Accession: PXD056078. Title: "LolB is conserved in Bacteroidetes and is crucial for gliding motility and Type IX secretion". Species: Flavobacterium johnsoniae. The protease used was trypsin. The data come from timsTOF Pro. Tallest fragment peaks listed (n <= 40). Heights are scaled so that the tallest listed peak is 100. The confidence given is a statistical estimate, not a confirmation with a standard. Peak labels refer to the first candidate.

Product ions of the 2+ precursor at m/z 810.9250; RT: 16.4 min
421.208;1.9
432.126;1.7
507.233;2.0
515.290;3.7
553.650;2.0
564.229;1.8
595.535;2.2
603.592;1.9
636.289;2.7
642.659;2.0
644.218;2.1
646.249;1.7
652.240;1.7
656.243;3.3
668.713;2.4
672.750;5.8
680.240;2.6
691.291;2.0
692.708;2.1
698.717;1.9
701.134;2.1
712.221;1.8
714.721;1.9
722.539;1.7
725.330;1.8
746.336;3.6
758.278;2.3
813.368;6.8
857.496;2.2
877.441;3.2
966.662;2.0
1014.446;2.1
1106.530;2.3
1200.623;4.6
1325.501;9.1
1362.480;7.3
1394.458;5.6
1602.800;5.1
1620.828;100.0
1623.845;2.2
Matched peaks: 515.290 is y5, 857.496 is y8, 1200.623 is y12, 421.208 is b3, 636.289 is b5, 877.441 is b8, 1106.530 is b10, 746.336 is b7-H2O, 1620.828 is p
Proposed peptide: EKYQSGALTQPAATR
Estimated confidence: 90%
PTMs: none
Formula: C69H113N21O24
Calculated monoisotopic mass: 1619.8267 Da
Error: +5.4 ppm
Backbone bonds with an ion: 5 of 14
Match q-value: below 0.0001
From protein: Iron complex outermembrane recepter protein (SAMN05444388_101540, A0A1M5GRV9)
Species: Flavobacterium johnsoniae
Measured neutral mass: 1619.835 Da
Order not shown by the fragments: E1-Y3, Q4-S5, G6-A7, T9-Q10, P11-R15